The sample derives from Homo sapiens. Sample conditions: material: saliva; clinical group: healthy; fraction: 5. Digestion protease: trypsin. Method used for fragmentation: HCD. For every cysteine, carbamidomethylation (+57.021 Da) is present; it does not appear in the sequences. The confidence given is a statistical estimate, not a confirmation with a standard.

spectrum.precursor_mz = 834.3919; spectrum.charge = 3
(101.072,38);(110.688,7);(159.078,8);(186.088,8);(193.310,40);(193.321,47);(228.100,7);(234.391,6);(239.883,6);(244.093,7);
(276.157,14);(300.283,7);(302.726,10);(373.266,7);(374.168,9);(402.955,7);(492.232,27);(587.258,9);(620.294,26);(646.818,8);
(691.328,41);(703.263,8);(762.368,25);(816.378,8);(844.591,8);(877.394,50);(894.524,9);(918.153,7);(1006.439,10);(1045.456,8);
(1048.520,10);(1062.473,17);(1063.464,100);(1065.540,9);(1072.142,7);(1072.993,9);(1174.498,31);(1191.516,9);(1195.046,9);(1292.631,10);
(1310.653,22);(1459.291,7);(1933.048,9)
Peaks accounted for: 101.072: Imm-Q, 159.078: SA internal, 186.088: QG internal, 244.093: DQ internal, 276.157: y2, 374.168: SSAQ internal, 492.232: y4, 587.258: y11-H2O²⁺, 620.294: y5, 646.818: b13-H2O²⁺, 691.328: y6, 762.368: y7, 877.394: y8, 1006.439: y9, 1045.456: y10-H2O, 1048.520: b10-NH3, 1063.464: y10, 1065.540: b10, 1072.993: y21²⁺, 1174.498: y11-NH3, 1191.516: y11, 1292.631: b13-H2O, 1310.653: b13
Best hit: LDQGNLHTSVSSAQGQ(+0.98)DAAQSEEK
P(correct): 90%
PTMs: deamidation on Q16
Formula: C100H161N31O44
Calculated monoisotopic mass: 2500.1314 Da
Organism: Homo sapiens
Observed mass: 2500.154 Da
Stretches of unproven order: L1-Q3, G4-V10, S11-A13, S21-E22, E23-K24